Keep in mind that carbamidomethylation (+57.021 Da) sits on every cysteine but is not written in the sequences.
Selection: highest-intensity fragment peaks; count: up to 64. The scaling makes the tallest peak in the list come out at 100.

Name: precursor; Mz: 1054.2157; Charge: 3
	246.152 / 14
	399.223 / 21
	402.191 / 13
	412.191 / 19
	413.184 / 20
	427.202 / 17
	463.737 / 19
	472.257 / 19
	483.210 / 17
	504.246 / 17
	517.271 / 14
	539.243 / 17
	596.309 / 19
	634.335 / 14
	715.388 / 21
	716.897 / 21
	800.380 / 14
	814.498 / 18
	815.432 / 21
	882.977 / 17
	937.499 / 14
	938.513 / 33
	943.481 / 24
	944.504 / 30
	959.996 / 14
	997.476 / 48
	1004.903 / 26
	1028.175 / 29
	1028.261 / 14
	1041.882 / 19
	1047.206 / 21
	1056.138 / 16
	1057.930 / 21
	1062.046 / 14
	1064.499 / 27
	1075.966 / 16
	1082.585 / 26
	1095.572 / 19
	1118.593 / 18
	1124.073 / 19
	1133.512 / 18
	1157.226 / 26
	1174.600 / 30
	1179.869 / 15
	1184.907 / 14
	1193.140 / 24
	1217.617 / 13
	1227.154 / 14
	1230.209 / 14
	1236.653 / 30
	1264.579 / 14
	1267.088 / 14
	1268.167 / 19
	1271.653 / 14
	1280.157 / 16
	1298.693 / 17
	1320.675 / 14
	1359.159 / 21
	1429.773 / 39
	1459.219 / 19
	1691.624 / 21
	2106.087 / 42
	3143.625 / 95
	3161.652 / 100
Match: FFGQEVAFANIDKPIIDQALQLANSPSAR
Reliability: toss-up
Annotated peaks: 246.152 = y2; 463.737 = y9-NH3++; 472.257 = y9++; 517.271 = y5; 815.432 = y8; 943.481 = y9; 997.476 = b9; 1082.585 = y20++; 1227.154 = y23++; 1268.167 = y24-NH3++

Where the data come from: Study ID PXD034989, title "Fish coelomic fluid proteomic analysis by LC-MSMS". Protease used: trypsin. Instrument = timsTOF Pro.